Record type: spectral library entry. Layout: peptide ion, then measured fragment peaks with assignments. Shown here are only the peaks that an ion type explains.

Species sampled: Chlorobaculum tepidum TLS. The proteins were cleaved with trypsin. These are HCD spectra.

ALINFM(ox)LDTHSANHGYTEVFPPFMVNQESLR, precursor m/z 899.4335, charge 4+
185.128  17 b2
186.087  9 internal-AN
195.112  6 internal-PP
217.133  25 internal-FP-28
228.135  13 internal-IN
245.128  19 internal-FP
288.202  6 y2
298.213  10 b3
330.166  6 internal-LDT
342.181  18 internal-FPP
375.235  15 y3
376.169  11 internal-PFM
504.277  9 y4
610.809  19 y10^2
632.337  9 y5
659.335  94 y11^2
729.350  7 y6-17
746.379  69 y6
819.889  6 b15^2
845.447  56 y7
901.422  7 b16^2
976.487  59 y8
1007.462  25 b18-18^2
1016.459  21 b18^2
1016.968  34 b18^2 iso1
1065.997  24 b19^2
1123.556  35 y9
1139.527  16 b20^2
1220.610  100 y10
1317.660  36 y11
P(correct): 0.99

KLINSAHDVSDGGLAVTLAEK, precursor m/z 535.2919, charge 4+
185.128  6 internal-LA
187.144  8 internal-TL-28
201.087  13 internal-AE
215.139  12 internal-TL
253.093  6 internal-HD
258.144  15 y2-18
272.161  6 y5-18^2
276.155  13 y2
347.192  28 y3
440.237  17 b8^2
460.277  26 y4
489.771  7 b9^2
490.274  8 b9^2 iso1
561.325  78 y5
590.803  12 b11^2
619.310  11 b12^2
619.814  13 b12^2 iso1
638.819  19 b13-18^2
647.823  100 b13^2
660.393  59 y6
704.365  26 b14^2
731.431  65 y7
739.887  7 b15^2
764.444  7 b7
1294.645  11 b13
P(correct): 0.99

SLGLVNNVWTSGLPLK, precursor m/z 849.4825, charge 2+
201.123  46 b2
258.145  90 b3
260.195  17 y2
328.161  20 internal-VNN
343.234  31 a4
357.250  100 y3
371.230  13 b4
514.241  12 internal-NNVW
614.387  20 y6
715.434  23 y7
901.511  58 y8
1000.581  24 y9
1228.670  39 y11
1327.726  15 y12
1328.738  18 y12 iso1
P(correct): 0.99

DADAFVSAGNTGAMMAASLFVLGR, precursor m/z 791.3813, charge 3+
187.071  61 b2
201.123  49 internal-SL
230.114  24 internal-TGA
232.140  36 y2
258.145  30 internal-VSA
302.098  60 b3
345.223  25 y3
373.135  38 b4
444.292  39 y4
520.203  49 b5
591.359  67 y5
862.515  85 y8
933.553  100 y9
1064.593  59 y10
1195.626  43 y11
P(correct): 0.99

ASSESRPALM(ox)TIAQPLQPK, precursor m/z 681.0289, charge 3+
183.149  13 internal-PL-28
187.144  20 internal-TI-28
200.103  15 internal-AQ
211.144  17 internal-PL
215.139  11 internal-TI
226.155  20 y2-18
228.098  18 b3-18
244.165  96 y2
249.090  10 internal-M(ox)T
339.203  88 internal-QPL
354.214  18 y3-18
355.198  26 y3-17
372.226  12 y3
523.749  14 b10^2
565.269  11 b11-18^2
574.274  16 b11^2
582.361  100 y5
618.284  21 b6
693.394  24 y6-17
710.421  12 y6
781.457  88 y7
786.374  20 b8
833.967  10 y15^2
834.471  13 y15^2 iso1
871.461  13 a9
894.540  17 y8
899.458  37 b9
910.010  13 y17-64^2
942.006  19 y17^2
995.591  22 y9
1046.491  17 b10
1119.547  12 a11
1129.532  15 b11-18
1147.544  24 b11
P(correct): 0.99